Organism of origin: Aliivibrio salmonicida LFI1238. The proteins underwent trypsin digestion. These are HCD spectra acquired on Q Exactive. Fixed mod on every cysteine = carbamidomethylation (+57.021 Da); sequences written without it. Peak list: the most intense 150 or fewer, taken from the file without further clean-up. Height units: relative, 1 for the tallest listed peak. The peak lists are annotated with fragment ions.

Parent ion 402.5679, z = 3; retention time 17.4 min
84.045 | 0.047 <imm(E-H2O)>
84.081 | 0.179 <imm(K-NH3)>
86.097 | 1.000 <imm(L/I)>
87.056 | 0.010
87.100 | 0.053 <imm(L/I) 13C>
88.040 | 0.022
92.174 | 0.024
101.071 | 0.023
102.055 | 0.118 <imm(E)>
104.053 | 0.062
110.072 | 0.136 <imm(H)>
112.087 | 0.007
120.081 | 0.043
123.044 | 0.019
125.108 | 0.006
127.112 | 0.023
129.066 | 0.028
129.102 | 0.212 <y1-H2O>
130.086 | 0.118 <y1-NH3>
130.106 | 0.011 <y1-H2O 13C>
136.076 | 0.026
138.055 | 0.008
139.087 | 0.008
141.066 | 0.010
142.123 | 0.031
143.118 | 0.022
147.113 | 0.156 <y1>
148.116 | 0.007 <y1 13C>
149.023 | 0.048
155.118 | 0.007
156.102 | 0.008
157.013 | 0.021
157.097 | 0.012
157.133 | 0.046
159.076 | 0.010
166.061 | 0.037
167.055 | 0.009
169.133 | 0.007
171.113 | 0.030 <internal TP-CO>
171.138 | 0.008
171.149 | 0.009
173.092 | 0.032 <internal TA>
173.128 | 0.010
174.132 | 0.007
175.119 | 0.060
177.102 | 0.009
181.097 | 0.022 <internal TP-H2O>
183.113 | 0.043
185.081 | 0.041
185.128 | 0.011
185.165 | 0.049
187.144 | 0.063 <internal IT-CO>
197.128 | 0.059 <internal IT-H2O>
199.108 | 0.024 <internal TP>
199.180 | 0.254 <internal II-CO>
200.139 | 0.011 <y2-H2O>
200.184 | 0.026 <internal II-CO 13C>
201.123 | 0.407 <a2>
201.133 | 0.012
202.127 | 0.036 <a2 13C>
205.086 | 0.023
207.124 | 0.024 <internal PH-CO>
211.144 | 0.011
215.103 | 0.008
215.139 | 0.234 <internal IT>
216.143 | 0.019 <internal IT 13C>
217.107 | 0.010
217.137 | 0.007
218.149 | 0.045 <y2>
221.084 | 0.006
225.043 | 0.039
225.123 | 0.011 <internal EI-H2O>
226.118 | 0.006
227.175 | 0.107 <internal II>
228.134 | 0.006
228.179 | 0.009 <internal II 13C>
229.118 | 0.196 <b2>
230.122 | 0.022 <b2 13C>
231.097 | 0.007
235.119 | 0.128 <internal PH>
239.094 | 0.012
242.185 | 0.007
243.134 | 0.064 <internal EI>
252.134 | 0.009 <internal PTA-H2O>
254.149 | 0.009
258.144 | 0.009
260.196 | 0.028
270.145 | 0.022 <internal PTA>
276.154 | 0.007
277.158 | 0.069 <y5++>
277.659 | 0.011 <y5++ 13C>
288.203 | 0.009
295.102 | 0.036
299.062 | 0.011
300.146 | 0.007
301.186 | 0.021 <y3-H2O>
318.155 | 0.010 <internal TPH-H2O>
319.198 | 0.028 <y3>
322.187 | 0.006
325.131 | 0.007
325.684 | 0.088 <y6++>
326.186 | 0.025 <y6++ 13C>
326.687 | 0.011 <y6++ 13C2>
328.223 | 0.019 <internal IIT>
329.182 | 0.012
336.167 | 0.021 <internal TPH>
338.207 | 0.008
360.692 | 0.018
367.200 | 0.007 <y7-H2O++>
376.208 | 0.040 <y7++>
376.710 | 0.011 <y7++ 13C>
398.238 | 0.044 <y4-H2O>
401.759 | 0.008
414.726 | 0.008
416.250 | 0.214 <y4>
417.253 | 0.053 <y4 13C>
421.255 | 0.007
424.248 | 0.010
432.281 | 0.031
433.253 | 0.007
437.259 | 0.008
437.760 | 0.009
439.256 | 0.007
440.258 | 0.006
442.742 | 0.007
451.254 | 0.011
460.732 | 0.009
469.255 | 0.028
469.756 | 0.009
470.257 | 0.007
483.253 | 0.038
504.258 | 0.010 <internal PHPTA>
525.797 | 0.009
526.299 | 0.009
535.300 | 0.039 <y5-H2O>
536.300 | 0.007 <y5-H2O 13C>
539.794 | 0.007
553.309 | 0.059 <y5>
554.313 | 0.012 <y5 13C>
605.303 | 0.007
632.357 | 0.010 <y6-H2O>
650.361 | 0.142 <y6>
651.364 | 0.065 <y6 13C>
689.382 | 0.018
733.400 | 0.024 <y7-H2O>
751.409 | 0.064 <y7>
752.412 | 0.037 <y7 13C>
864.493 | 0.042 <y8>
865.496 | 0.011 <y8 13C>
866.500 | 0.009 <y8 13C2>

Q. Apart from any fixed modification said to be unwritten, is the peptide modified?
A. None.

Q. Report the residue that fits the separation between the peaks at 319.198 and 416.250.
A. The residue mass of proline (P) is 97.053, which matches the gap of 97.052.

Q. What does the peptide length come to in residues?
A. The peptide is 11 residues long.

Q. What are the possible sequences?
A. VEIITPHPTAK - almost certain

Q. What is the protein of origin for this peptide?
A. Lipoprotein (VSAL_I1975, B6EH78), residues 168 to 178.